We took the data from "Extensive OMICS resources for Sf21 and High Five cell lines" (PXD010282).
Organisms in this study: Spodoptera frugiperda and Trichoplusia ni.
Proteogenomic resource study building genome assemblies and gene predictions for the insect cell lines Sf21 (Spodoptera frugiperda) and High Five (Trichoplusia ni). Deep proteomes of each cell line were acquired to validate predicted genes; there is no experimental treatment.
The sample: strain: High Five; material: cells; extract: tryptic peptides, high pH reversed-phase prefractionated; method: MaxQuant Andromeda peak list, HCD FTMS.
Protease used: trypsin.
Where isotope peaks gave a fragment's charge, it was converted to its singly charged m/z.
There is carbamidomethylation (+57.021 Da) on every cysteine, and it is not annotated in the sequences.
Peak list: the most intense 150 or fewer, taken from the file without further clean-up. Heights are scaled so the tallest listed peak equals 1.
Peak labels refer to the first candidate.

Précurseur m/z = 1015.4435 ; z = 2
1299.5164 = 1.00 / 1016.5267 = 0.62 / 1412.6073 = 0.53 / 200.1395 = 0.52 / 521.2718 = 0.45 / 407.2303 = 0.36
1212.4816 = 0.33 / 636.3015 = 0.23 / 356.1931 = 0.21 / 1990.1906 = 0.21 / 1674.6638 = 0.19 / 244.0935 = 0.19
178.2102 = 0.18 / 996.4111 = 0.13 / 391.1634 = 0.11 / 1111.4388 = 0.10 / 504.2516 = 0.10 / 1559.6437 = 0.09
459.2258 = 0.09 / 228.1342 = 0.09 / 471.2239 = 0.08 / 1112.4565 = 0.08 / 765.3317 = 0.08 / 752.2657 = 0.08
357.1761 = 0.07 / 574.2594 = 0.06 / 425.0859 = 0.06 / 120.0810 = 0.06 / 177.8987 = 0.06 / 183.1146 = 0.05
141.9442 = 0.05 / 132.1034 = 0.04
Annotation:
407.2303,y3
521.2718,y4
636.3015,y5
765.3317,y6
996.4111,y8
1111.4388,y9
1212.4816,y10
1299.5164,y11
1412.6073,y12
1559.6437,y13
228.1342,b2
356.1931,b3
471.2239,b4
504.2516,y4-NH3
200.1395,a2
244.0935,int QD
357.1761,int LQD
391.1634,int QDF
120.0810,imm(F)
Best candidate: NLQDFLSTDCAEDNPYK
ID confidence: 0.99
Modifications: only the fixed ones
Theoretical neutral mass: 2028.8735 Da
Precursor error: -0.5 ppm
Backbone bonds with an ion: 12 of 16
Source protein: F-box only protein 21-like (LOC113508012, A0A7E5X2Z7)
Position in protein: 390-406
Species: Trichoplusia ni
Measured neutral mass: 2028.872 Da